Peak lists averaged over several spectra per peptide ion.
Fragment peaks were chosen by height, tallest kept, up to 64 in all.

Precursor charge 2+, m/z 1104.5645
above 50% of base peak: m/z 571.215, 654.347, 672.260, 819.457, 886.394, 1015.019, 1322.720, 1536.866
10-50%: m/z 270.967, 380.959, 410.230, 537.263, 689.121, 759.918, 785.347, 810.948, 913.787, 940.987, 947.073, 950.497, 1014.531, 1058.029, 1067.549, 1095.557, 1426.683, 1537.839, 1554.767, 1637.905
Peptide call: ESGPALVKPTQTLTLTC(cam)TFSG (0.90)
Molecular formula: C96H158N24O33S
Explained intensity: 80%
Bonds covered: 6 of 20
Order not fixed by the main ion series: E1-V7, P9-L13, C17-G21
Peak assignments: b15 = 1536.866, y6 = 672.260, b13 = 1322.720, y8 = 886.394, b19-NH3 2+ = 1015.019, y5 = 571.215, b16 2+ = 819.457, b7 = 654.347, b19-H2O 2+ = 1014.531, parent-H2O 2+ = 1095.557, b16 = 1637.905, y13 = 1426.683, y14 = 1554.767, b20-H2O 2+ = 1058.029, b18-H2O 2+ = 940.987, b15-H2O 2+ = 759.918, y7 = 785.347, b16-NH3 2+ = 810.948, b6-H2O = 537.263

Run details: The fragmentation method was HCD.